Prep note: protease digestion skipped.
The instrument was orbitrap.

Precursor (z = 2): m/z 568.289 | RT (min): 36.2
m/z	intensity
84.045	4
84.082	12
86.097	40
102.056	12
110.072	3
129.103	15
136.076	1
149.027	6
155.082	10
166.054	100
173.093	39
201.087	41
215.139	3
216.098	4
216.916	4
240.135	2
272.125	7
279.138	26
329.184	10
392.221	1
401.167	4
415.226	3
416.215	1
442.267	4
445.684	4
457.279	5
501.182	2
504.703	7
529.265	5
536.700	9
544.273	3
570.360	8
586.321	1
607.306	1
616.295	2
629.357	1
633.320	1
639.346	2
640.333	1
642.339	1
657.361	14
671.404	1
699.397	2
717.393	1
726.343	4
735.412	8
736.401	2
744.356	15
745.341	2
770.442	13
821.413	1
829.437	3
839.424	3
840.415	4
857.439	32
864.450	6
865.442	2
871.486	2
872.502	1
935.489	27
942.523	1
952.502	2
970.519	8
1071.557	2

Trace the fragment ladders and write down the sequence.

Converting the precursor at m/z 568.289 (2+) to neutral mass gives 1134.563 Da.

Reading the y ions from the C-terminus, with water plus a proton (19.018) as the start:
y1 166.054: +147.036 = M(+15.99)
y2 279.138: +113.084 = L/I
y3 392.221: +113.083 = L/I
y5 607.306: +215.085 = perhaps N + T, or Q + S (order unknown)
y6 735.412: +128.106 = K
y7 864.450: +129.038 = E
y8 935.489: +71.039 = A
Difference between MH+ and the last y ion: 200.08 = perhaps A + E, or C + P (order unknown)

Reading from the N-terminal end, the b series starts at a proton (1.007):
b2 201.087: +200.080 = perhaps A + E, or C + P (order unknown)
b3 272.125: +71.038 = A
b4 401.167: +129.042 = E
b5 529.265: +128.098 = K
b6 616.295: +87.030 = S
b7 744.356: +128.061 = Q
b8 857.439: +113.083 = L/I
b9 970.519: +113.080 = L/I
Difference between MH+ less water and the last b ion: 147.04 = M(+15.99)

Sequence with mass gaps: [200.080]AEKSQLLM(ox). Leu and Ile weigh the same, so both are written L.

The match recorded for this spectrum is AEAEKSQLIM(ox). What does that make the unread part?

The gap of 200.080 is AE, calculated 200.080.
Total: 1134.559 Da calculated, 1134.563 Da from the precursor.

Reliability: 99%
Peaks accounted for: 84.045 (immonium E-H2O), 84.082 (immonium K-NH3), 86.097 (immonium L/I), 102.056 (immonium E), 166.054 (y1+), 173.093 (a2+), 201.087 (b2+), 215.139 (y2-CH4SO+), 216.098 (internal SQ), 272.125 (b3+), 279.138 (y2+), 329.184 (internal AEK), 392.221 (y3+), 401.167 (b4+), 416.215 (internal AEKS), 442.267 (internal SQLI), 457.279 (internal KSQL), 529.265 (b5+), 607.306 (y5+), 616.295 (b6+), 717.393 (y6-H2O+), 726.343 (b7-H2O+), 735.412 (y6+), 744.356 (b7+), 839.424 (b8-H2O+), 840.415 (b8-NH3+), 857.439 (b8+), 864.450 (y7+), 871.486 (y8-CH4SO+), 935.489 (y8+), 942.523 (a9+), 952.502 (b9-H2O+), 970.519 (b9+)